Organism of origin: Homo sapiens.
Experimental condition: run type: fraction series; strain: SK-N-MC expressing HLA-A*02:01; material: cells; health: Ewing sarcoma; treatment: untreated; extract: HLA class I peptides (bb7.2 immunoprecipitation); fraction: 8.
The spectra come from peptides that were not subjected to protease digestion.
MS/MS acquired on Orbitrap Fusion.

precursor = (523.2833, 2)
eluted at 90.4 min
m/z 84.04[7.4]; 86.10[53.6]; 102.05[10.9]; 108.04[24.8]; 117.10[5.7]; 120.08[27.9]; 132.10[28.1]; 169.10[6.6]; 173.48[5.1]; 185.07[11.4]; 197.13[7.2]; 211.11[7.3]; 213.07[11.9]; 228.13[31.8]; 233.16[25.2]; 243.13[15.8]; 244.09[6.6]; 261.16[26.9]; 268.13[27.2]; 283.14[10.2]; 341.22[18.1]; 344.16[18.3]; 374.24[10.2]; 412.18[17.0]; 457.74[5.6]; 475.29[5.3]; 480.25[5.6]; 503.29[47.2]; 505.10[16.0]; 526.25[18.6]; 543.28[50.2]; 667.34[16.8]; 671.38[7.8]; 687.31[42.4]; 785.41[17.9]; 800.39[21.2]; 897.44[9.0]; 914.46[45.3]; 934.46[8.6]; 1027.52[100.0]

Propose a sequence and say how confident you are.
FLLEPANEI
Conf.: 0.99

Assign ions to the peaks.
84.04 immonium E-H2O
86.10 immonium L/I
102.05 immonium E
120.08 immonium F
132.10 y(1)
169.10 PA internal
233.16 a(2)
243.13 y(2)-H2O
244.09 NE internal
261.16 b(2)
283.14 PAN internal
374.24 b(3)
412.18 EPAN internal
475.29 a(4)
503.29 b(4)
526.25 y(5)-NH3
543.28 y(5)
671.38 b(6)
785.41 b(7)
897.44 b(8)-NH3
914.46 b(8)

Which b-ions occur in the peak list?
b2, b3, b4, b6, b7 and b8.

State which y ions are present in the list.
y1 and y5.

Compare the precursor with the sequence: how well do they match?
The theoretical m/z is 523.2819, which gives an error of +2.8 ppm.

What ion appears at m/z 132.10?
That peak, m/z 132.10, is y(1): the last residue (I), charge 1+.